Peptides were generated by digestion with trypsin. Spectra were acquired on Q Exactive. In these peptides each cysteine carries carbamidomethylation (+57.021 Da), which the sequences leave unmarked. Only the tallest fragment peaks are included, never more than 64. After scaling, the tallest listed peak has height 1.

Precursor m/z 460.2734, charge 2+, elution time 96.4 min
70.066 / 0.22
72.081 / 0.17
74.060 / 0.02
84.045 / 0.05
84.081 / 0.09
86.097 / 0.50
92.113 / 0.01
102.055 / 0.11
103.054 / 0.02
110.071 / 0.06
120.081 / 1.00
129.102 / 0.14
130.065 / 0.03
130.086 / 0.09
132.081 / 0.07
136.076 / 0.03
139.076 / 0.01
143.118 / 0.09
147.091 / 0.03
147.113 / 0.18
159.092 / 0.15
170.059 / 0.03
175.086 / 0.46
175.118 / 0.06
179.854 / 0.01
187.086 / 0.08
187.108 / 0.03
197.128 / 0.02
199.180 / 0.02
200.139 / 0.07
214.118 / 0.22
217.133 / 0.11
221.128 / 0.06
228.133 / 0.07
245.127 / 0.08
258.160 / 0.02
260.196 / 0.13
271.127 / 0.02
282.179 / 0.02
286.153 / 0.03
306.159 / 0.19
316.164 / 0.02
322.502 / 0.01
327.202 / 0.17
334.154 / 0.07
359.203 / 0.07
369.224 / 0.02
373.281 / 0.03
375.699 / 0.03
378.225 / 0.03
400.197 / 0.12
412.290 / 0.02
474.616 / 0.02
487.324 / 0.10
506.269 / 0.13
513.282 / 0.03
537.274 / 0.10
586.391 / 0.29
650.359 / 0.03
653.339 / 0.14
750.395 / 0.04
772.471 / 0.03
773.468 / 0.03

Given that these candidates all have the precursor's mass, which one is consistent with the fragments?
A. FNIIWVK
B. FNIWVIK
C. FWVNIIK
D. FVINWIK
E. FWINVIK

Answer: C

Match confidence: 99%
Fragment annotation: 147.11 = y1 | 260.20 = y2 | 373.28 = y3 | 487.32 = y4 | 586.39 = y5 | 772.47 = y6 | 334.15 = b2 | 129.10 = y1-H2O | 130.09 = y1-NH3 | 378.23 = y6-NH3++ | 306.16 = a2 | 200.14 = NI-CO internal | 214.12 = VN internal | 228.13 = NI internal | 258.16 = WV-CO internal | 286.15 = WV internal | 327.20 = VNI internal | 400.20 = WVN internal | 513.28 = WVNI internal | 72.08 = imm(V) | 84.08 = imm(K-NH3) | 86.10 = imm(L/I) | 120.08 = imm(F) | 159.09 = imm(W)